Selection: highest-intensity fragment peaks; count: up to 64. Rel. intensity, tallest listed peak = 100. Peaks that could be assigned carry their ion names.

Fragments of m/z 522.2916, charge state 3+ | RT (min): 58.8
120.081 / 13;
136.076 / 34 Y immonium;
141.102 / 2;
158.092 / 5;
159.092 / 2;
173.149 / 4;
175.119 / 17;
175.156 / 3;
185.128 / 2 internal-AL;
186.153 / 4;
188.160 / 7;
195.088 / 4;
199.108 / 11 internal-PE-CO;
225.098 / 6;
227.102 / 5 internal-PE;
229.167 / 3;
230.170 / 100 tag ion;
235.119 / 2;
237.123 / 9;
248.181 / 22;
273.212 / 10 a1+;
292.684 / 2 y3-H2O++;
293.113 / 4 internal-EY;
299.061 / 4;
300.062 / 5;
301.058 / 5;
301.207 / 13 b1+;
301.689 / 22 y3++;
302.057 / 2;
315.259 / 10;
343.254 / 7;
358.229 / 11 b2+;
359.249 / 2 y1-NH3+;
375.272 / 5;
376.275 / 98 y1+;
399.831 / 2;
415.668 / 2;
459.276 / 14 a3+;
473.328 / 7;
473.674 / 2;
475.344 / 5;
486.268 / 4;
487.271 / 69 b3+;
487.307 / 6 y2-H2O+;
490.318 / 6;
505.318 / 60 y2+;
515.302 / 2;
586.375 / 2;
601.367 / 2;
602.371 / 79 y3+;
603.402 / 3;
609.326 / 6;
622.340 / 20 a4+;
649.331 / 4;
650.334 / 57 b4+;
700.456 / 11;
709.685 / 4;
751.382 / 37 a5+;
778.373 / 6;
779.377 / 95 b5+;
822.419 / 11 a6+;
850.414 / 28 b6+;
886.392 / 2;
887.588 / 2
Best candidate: [TMT6plex]-AGEYEALPEK[TMT6plex]
P(correct): 99%
Chemical formula: C65[13C]8H115N13[15N]2O22
Calculated mass: 1563.8550 Da
Bond coverage: 9 of 9
From protein: Formimidoyltransferase-cyclodeaminase (Ftcd, Q91XD4)
Protein positions: 143-152
Species: Mus musculus
Observed mass: 1563.853 Da
Order taken from the database: none

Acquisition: Sample source (organism): Mus musculus. Sample conditions: material: liver. The proteins had been digested by trypsin. Instrument used: Q Exactive HF.